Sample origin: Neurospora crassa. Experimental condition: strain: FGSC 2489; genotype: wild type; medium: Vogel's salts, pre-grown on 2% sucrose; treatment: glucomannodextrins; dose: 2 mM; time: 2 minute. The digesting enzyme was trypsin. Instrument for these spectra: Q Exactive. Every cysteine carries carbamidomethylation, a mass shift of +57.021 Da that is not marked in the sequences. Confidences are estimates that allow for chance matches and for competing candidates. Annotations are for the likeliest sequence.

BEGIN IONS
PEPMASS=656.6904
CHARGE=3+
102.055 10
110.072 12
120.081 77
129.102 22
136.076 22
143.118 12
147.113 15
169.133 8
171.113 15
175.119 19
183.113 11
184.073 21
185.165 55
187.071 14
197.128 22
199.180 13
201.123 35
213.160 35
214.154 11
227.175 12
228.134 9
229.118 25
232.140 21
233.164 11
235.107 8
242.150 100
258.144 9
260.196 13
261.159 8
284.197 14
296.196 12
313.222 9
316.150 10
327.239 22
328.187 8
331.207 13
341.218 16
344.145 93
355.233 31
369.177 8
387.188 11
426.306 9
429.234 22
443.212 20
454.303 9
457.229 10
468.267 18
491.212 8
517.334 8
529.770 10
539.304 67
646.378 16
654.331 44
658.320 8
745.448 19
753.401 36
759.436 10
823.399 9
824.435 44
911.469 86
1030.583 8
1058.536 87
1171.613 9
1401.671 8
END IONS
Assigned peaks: imm H (110.072) | imm F (120.081) | int(GI-28) (143.118) | int(GI) (171.113) | y1 (175.119) | int(LV-28) (185.165) | int(DA) (187.071) | int(IL-28) (199.180) | int(LD-28) (201.123) | int(LV) (213.160) | a3 (214.154) | int(IL) (227.175) | int(LD) (229.118) | y2 (232.140) | int(IF-28) (233.164) | int(FS) (235.107) | b3 (242.150) | int(SAV) (258.144) | int(IF) (261.159) | int(GIL) (284.197) | a4 (327.239) | int(VLD) (328.187) | y3 (331.207) | int(LDD) (344.145) | b4 (355.233) | a5 (426.306) | int(VLDD) (443.212) | b5 (454.303) | int(LDDI) (457.229) | y4 (468.267) | int(DDIF) (491.212) | y10^2+ (529.770) | y5 (539.304) | y6 (654.331) | y7 (753.401) | y8 (824.435) | y9 (911.469) | y10 (1058.536) | y11 (1171.613) | y13 (1401.671)
Sequence: AGILVLDDIFSAVDAHVGR, probability 0.99
Monoisotopic mass: 1967.0476 Da | Precursor error: +0.9 ppm | Intensity explained: 78% | Bond coverage: 15 of 18 | Protein: Uncharacterized protein (NCU08358, Q7SGQ7) | Protein's organism: Neurospora crassa | Precursor neutral mass: 1967.049 Da | Order taken from the database: A1-I3